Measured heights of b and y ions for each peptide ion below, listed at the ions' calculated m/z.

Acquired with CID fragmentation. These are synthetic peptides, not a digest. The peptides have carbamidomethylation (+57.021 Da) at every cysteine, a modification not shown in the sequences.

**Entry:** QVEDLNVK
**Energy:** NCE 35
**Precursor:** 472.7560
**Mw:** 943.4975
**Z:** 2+
| Peak m/z | intensity | annotation |
| --- | --- | --- |
| 147.113 | 12 | y1 |
| 228.134 | 24 | b2 |
| 246.181 | 49 | y2 |
| 357.177 | 2 | b3 |
| 359.193 | 35 | y6^2+ |
| 360.224 | 100 | y3 |
| 408.727 | 5 | y7^2+ |
| 588.335 | 89 | y5 |
| 699.331 | 14 | b6 |
| 717.378 | 67 | y6 |
| 798.399 | 1 | b7 |
| 816.446 | 1 | y7 |

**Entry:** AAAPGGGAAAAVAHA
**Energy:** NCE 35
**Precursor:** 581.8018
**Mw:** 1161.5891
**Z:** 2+
| Peak m/z | intensity | annotation |
| --- | --- | --- |
| 368.193 | 5 | b5 |
| 397.219 | 2 | y4 |
| 425.214 | 1 | b6 |
| 426.720 | 13 | y11^2+ |
| 468.257 | 2 | y5 |
| 475.246 | 100 | y12^2+ |
| 510.765 | 27 | y13^2+ |
| 537.278 | 8 | b14^2+ |
| 539.294 | 2 | y6 |
| 546.283 | 1 | y14^2+ |
| 553.273 | 2 | b8 |
| 610.331 | 2 | y7 |
| 624.310 | 1 | b9 |
| 738.389 | 1 | y9 |
| 766.384 | 2 | b11 |
| 795.411 | 1 | y10 |
| 852.432 | 1 | y11 |
| 949.485 | 7 | y12 |

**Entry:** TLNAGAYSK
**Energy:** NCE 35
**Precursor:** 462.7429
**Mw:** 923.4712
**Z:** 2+
| Peak m/z | intensity | annotation |
| --- | --- | --- |
| 215.139 | 28 | b2 |
| 234.145 | 2 | y2 |
| 263.137 | 2 | y5^2+ |
| 329.182 | 4 | b3 |
| 355.677 | 4 | y7^2+ |
| 397.208 | 3 | y3 |
| 400.219 | 8 | b4 |
| 412.219 | 2 | y8^2+ |
| 468.245 | 1 | y4 |
| 525.267 | 19 | y5 |
| 596.304 | 16 | y6 |
| 710.347 | 100 | y7 |

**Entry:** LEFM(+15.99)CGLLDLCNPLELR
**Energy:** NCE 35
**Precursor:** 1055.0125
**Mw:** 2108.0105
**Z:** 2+
| Peak m/z | intensity | annotation |
| --- | --- | --- |
| 390.202 | 1 | b3 |
| 417.246 | 7 | y3 |
| 530.330 | 2 | y4 |
| 537.238 | 3 | b4 |
| 627.382 | 48 | y5 |
| 697.268 | 3 | b5 |
| 741.425 | 41 | y6 |
| 754.290 | 5 | b6 |
| 786.897 | 1 | y13^2+ |
| 860.415 | 8 | y14^2+ |
| 867.374 | 21 | b7 |
| 901.456 | 56 | y7 |
| 933.949 | 15 | y15^2+ |
| 980.458 | 27 | b8 |
| 998.470 | 1 | y16^2+ |
| 1014.540 | 52 | y8 |
| 1095.485 | 19 | b9 |
| 1129.567 | 100 | y9 |
| 1208.569 | 15 | b10 |
| 1242.651 | 68 | y10 |
| 1355.735 | 9 | y11 |
| 1368.600 | 12 | b11 |
| 1412.757 | 20 | y12 |
| 1482.643 | 19 | b12 |
| 1572.787 | 15 | y13 |
| 1579.695 | 1 | b13 |
| 1692.779 | 5 | b14 |
| 1719.823 | 1 | y14 |
| 1821.822 | 6 | b15 |
| 1934.906 | 5 | b16 |

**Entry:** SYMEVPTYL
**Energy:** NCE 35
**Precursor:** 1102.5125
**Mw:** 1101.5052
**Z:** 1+
| Peak m/z | intensity | annotation |
| --- | --- | --- |
| 382.143 | 1 | b3 |
| 493.266 | 100 | y4 |
| 511.186 | 3 | b4 |
| 592.334 | 12 | y5 |
| 610.254 | 16 | b5 |
| 707.307 | 1 | b6 |
| 721.377 | 3 | y6 |
| 808.355 | 3 | b7 |
| 852.417 | 2 | y7 |
| 971.418 | 78 | b8 |

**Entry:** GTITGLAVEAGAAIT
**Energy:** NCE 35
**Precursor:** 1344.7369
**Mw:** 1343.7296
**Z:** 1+
| Peak m/z | intensity | annotation |
| --- | --- | --- |
| 713.419 | 2 | b8 |
| 842.462 | 4 | b9 |
| 913.499 | 5 | b10 |
| 970.520 | 4 | b11 |
| 1041.557 | 19 | b12 |
| 1112.595 | 50 | b13 |
| 1225.679 | 100 | b14 |

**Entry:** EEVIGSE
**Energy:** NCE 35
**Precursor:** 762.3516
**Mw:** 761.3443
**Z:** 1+
| Peak m/z | intensity | annotation |
| --- | --- | --- |
| 235.092 | 5 | y2 |
| 259.092 | 11 | b2 |
| 292.114 | 8 | y3 |
| 358.161 | 46 | b3 |
| 405.198 | 100 | y4 |
| 471.245 | 69 | b4 |
| 504.266 | 39 | y5 |
| 528.266 | 41 | b5 |
| 615.298 | 73 | b6 |
| 633.309 | 2 | y6 |

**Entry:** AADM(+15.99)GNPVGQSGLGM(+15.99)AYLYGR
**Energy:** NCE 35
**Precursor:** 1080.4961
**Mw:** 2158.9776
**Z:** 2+
| Peak m/z | intensity | annotation |
| --- | --- | --- |
| 395.204 | 16 | y3 |
| 405.144 | 3 | b4 |
| 462.165 | 3 | b5 |
| 508.288 | 23 | y4 |
| 558.779 | 8 | y10^2+ |
| 576.208 | 14 | b6 |
| 666.324 | 3 | y12^2+ |
| 671.351 | 23 | y5 |
| 673.261 | 4 | b7 |
| 694.835 | 4 | y13^2+ |
| 742.388 | 19 | y6 |
| 744.369 | 4 | y14^2+ |
| 772.329 | 23 | b8 |
| 792.896 | 6 | y15^2+ |
| 829.351 | 12 | b9 |
| 849.917 | 5 | y16^2+ |
| 878.428 | 6 | y17^2+ |
| 889.424 | 8 | y7 |
| 946.445 | 49 | y8 |
| 951.945 | 6 | y18^2+ |
| 957.409 | 23 | b10 |
| 1009.459 | 18 | y19^2+ |
| 1044.442 | 19 | b11 |
| 1044.978 | 8 | y20^2+ |
| 1059.529 | 13 | y9 |
| 1101.463 | 3 | b12 |
| 1116.551 | 38 | y10 |
| 1203.583 | 57 | y11 |
| 1214.547 | 19 | b13 |
| 1271.568 | 4 | b14 |
| 1331.641 | 22 | y12 |
| 1388.663 | 100 | y13 |
| 1418.604 | 9 | b15 |
| 1487.731 | 4 | y14 |
| 1489.641 | 14 | b16 |
| 1584.784 | 68 | y15 |
| 1652.704 | 13 | b17 |
| 1698.827 | 1 | y16 |
| 1755.848 | 4 | y17 |
| 1765.788 | 13 | b18 |
| 1928.852 | 13 | b19 |
| 1985.873 | 4 | b20 |